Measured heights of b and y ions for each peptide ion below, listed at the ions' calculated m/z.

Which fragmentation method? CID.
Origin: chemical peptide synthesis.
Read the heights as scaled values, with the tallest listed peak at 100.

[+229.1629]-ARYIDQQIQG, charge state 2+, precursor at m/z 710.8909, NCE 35
{301.207, 2} "b1"
{317.182, 3} "y3"
{424.745, 25} "b5^2"
{457.308, 3} "b2"
{488.774, 5} "b6^2"
{552.804, 62} "b7^2"
{560.791, 2} "y9^2"
{573.299, 7} "y5"
{609.346, 57} "b8^2"
{620.372, 2} "b3"
{673.375, 100} "b9^2"
{688.326, 4} "y6"
{733.456, 5} "b4"
{848.483, 54} "b5"
{964.473, 1} "y8"
{976.541, 6} "b6"
{1104.600, 13} "b7"
{1120.575, 3} "y9"
{1217.684, 17} "b8"

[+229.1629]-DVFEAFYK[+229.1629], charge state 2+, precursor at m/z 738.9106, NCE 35
{345.197, 66} "b1"
{376.276, 56} "y1"
{444.266, 44} "b2"
{539.339, 52} "y2"
{566.816, 1} "y7^2"
{591.334, 41} "b3"
{686.407, 56} "y3"
{720.377, 100} "b4"
{757.445, 78} "y4"
{791.414, 51} "b5"
{886.487, 43} "y5"
{938.482, 48} "b6"
{1033.556, 75} "y6"
{1101.545, 29} "b7"
{1132.624, 41} "y7"

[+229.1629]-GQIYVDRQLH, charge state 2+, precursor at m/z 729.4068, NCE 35
{269.161, 3} "y2"
{287.192, 8} "b1"
{384.212, 2} "y6^2"
{397.219, 3} "y3"
{415.250, 24} "b2"
{465.743, 1} "y7^2"
{522.285, 1} "y8^2"
{528.334, 22} "b3"
{531.301, 38} "b7^2"
{553.320, 70} "y4"
{586.315, 5} "y9^2"
{595.330, 44} "b8^2"
{651.872, 100} "b9^2"
{668.347, 12} "y5"
{691.398, 32} "b4"
{767.416, 6} "y6"
{790.466, 13} "b5"
{905.493, 75} "b6"
{930.479, 15} "y7"
{1043.563, 6} "y8"
{1061.594, 5} "b7"
{1171.622, 1} "y9"
{1189.653, 2} "b8"
{1302.737, 30} "b9"

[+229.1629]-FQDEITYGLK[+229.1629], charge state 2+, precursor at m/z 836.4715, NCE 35
{376.276, 26} "y1"
{377.239, 15} "b1"
{489.360, 9} "y2"
{505.297, 12} "b2"
{546.381, 28} "y3"
{620.324, 100} "b3"
{709.445, 23} "y4"
{749.367, 38} "b4"
{810.492, 45} "y5"
{862.451, 22} "b5"
{923.576, 22} "y6"
{963.498, 17} "b6"
{1052.619, 71} "y7"
{1126.562, 11} "b7"
{1167.646, 15} "y8"
{1183.583, 15} "b8"
{1295.704, 10} "y9"
{1296.667, 20} "b9"

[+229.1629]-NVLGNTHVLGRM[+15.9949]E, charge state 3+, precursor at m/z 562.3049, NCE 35
{429.219, 15} "y7^2"
{443.282, 9} "b2"
{479.742, 3} "y8^2"
{483.272, 100} "b7^2"
{508.218, 29} "y4"
{532.806, 68} "b8^2"
{536.764, 6} "y9^2"
{589.348, 12} "b9^2"
{613.387, 6} "b4"
{621.302, 65} "y5"
{621.817, 18} "y11^2"
{695.909, 6} "b11^2"
{720.371, 41} "y6"
{727.430, 15} "b5"
{828.478, 35} "b6"
{857.430, 6} "y7"

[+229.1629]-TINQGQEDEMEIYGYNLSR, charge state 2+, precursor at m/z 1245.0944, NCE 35
{444.302, 11} "b2"
{489.278, 8} "y4"
{557.780, 1} "y9^2"
{558.345, 16} "b3"
{652.341, 3} "y5"
{686.403, 22} "b4"
{687.822, 7} "y11^2"
{709.363, 26} "y6"
{743.425, 9} "b5"
{745.335, 1} "y12^2"
{871.484, 13} "b6"
{872.426, 60} "y7"
{873.886, 17} "y14^2"
{985.510, 47} "y8"
{1000.526, 25} "b7"
{1079.989, 2} "y18^2"
{1114.553, 24} "y9"
{1115.553, 100} "b8"
{1374.636, 96} "y11"
{1375.636, 53} "b10"
{1489.663, 27} "y12"
{1504.679, 41} "b11"
{1617.763, 36} "b12"
{1618.705, 29} "y13"
{1746.764, 6} "y14"
{1780.826, 19} "b13"
{1803.785, 25} "y15"
{1837.848, 5} "b14"
{1931.844, 3} "y16"

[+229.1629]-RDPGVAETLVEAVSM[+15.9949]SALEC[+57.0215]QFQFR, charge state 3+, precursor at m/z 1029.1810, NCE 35
{322.187, 13} "y2"
{377.724, 6} "b5^2"
{386.271, 3} "b1"
{450.246, 16} "y3"
{477.764, 6} "b7^2"
{501.298, 35} "b2"
{528.288, 10} "b8^2"
{584.830, 19} "b9^2"
{597.314, 26} "y4"
{598.351, 6} "b3"
{599.787, 6} "y9^2"
{634.364, 26} "b10^2"
{643.303, 6} "y10^2"
{655.372, 3} "b4"
{698.885, 48} "b11^2"
{716.821, 13} "y11^2"
{725.373, 19} "y5"
{734.404, 100} "b12^2"
{754.441, 10} "b5"
{760.337, 13} "y12^2"
{783.938, 81} "b13^2"
{809.871, 6} "y13^2"
{825.478, 10} "b6"
{827.454, 42} "b14^2"
{845.390, 3} "y14^2"
{885.404, 68} "y6"
{900.972, 45} "b15^2"
{909.911, 6} "y15^2"
{944.488, 52} "b16^2"
{954.521, 23} "b7"
{959.445, 10} "y16^2"
{980.006, 65} "b17^2"
{1014.446, 71} "y7"
{1015.987, 48} "y17^2"
{1036.548, 13} "b18^2"
{1055.568, 6} "b8"
{1066.511, 6} "y18^2"
{1101.070, 90} "b19^2"
{1127.530, 52} "y8"
{1131.032, 13} "y19^2"
{1166.551, 13} "y20^2"
{1168.652, 16} "b9"
{1181.085, 23} "b20^2"
{1198.567, 26} "y9"
{1216.085, 6} "y21^2"
{1244.596, 10} "y22^2"
{1245.114, 42} "b21^2"
{1267.721, 19} "b10"
{1285.599, 39} "y10"
{1293.122, 16} "y23^2"
{1318.649, 32} "b22^2"
{1350.636, 13} "y24^2"
{1382.678, 39} "b23^2"
{1396.763, 13} "b11"
{1432.635, 23} "y11"
{1456.212, 19} "b24^2"
{1467.800, 10} "b12"
{1519.667, 32} "y12"
{1566.869, 10} "b13"
{1618.735, 13} "y13"
{1689.772, 6} "y14"
{1818.815, 3} "y15"

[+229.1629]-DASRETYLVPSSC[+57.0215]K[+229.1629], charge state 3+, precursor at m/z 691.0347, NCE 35
{330.187, 2} "b4^2"
{345.197, 3} "b1"
{376.276, 6} "y1"
{394.709, 3} "b5^2"
{404.215, 19} "y5^2"
{445.232, 3} "b6^2"
{453.749, 2} "y6^2"
{526.764, 11} "b7^2"
{536.306, 6} "y2"
{583.306, 39} "b8^2"
{623.338, 14} "y3"
{632.840, 100} "b9^2"
{642.347, 1} "y9^2"
{659.367, 33} "b4"
{681.367, 3} "b10^2"
{710.370, 12} "y4"
{724.883, 2} "b11^2"
{768.399, 2} "b12^2"
{807.423, 75} "y5"
{828.435, 1} "y12^2"
{848.414, 2} "b13^2"
{863.953, 6} "y13^2"
{906.492, 6} "y6"
{1019.576, 1} "y7"
{1052.521, 2} "b7"
{1165.605, 7} "b8"
{1264.673, 16} "b9"

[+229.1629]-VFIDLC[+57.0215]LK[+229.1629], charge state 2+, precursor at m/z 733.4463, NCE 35
{329.239, 11} "b1"
{376.276, 17} "y1"
{476.307, 15} "b2"
{489.360, 10} "y2"
{569.331, 2} "y7^2"
{589.391, 13} "b3"
{649.390, 14} "y3"
{704.418, 100} "b4"
{762.474, 53} "y4"
{817.502, 6} "b5"
{877.501, 22} "y5"
{977.533, 8} "b6"
{990.586, 10} "y6"
{1090.617, 6} "b7"
{1137.654, 22} "y7"

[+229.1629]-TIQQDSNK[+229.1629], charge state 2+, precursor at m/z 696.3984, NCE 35
{331.218, 13} "b1"
{376.276, 9} "y1"
{444.302, 13} "b2"
{490.319, 5} "y2"
{572.361, 15} "b3"
{577.351, 100} "y3"
{700.419, 2} "b4"
{815.446, 73} "b5"
{820.436, 12} "y5"
{902.478, 4} "b6"
{948.495, 19} "y6"
{1016.521, 7} "b7"
{1061.579, 18} "y7"

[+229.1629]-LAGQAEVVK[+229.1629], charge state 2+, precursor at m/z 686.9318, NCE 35
{343.254, 65} "b1"
{376.276, 88} "y1"
{387.750, 2} "y5^2"
{414.291, 55} "b2"
{451.779, 1} "y6^2"
{471.313, 31} "b3"
{475.344, 69} "y2"
{515.808, 19} "y8^2"
{574.413, 71} "y3"
{599.371, 63} "b4"
{670.409, 59} "b5"
{703.455, 40} "y4"
{774.492, 57} "y5"
{799.451, 76} "b6"
{898.520, 70} "b7"
{902.551, 13} "y6"
{959.572, 74} "y7"
{997.588, 64} "b8"
{1030.609, 100} "y8"

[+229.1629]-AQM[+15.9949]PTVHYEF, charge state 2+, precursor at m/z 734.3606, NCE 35
{301.207, 6} "b1"
{429.266, 3} "b2"
{458.192, 3} "y3"
{505.768, 61} "b7^2"
{576.301, 8} "b3"
{587.300, 48} "b8^2"
{595.251, 20} "y4"
{651.821, 100} "b9^2"
{694.320, 3} "y5"
{774.402, 5} "b5"
{873.470, 36} "b6"
{892.420, 4} "y7"
{1010.529, 10} "b7"